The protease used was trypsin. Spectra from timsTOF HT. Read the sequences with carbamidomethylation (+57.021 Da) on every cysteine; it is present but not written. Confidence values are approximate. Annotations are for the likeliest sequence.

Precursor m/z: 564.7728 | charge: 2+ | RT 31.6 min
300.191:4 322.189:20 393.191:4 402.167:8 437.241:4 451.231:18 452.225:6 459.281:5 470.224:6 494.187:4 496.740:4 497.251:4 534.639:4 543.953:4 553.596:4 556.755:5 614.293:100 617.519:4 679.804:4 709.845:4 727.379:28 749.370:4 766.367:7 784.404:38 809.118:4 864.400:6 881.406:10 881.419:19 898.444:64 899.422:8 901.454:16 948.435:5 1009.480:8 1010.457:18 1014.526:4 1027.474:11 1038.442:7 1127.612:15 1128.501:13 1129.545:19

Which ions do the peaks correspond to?
y2 322.189, y3 451.231, y4 614.293, y5 727.379, y6 784.404, y7 898.444, y8 1027.474, b4 402.167, y7-NH3 881.419, y8-H2O 1009.480, y8-NH3 1010.457

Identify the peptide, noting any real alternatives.
TENGIYEFR [very high]

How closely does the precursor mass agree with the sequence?
Error in ppm: +5.6 (calculated m/z 564.7696).

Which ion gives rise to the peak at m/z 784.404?
Assignment for m/z 784.404: y6, i.e. the last 6 residues (GIYEFR), charge 1+.